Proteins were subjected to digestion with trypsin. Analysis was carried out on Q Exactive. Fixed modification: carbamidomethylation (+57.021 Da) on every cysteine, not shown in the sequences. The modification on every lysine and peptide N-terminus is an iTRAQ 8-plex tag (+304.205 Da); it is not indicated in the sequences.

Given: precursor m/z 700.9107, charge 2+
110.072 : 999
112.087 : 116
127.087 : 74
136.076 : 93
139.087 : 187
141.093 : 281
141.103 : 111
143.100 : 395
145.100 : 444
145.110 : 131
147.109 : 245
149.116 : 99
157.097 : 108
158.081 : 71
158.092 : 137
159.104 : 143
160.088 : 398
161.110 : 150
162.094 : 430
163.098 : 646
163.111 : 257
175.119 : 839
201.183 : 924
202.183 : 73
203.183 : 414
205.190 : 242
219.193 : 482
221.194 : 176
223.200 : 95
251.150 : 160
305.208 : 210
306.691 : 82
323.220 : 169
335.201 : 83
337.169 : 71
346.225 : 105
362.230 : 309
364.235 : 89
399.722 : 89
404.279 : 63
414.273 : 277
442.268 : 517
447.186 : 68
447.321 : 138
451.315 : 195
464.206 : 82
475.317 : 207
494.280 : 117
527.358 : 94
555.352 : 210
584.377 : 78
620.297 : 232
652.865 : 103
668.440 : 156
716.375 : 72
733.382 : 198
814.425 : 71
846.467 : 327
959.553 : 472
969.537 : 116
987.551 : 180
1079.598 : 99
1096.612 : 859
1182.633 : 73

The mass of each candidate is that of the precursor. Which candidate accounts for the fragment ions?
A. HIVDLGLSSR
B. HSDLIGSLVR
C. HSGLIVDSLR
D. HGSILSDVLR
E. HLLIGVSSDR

Final answer: E, HLLIGVSSDR. Count of matched b and y ions: 5 for A, 3 for B, 3 for C, 3 for D and 9 for E.

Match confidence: 99%
Identified fragments: y1 = 175.119; y4 = 464.206; y6 = 620.297; y7 = 733.382; y8 = 846.467; y9 = 959.553; b1 = 442.268; b2 = 555.352; b3 = 668.440; y1-NH3 = 158.092; y4-NH3 = 447.186; a1 = 414.273; a2 = 527.358; Imm-H = 110.072; Imm-R-NH3 = 112.087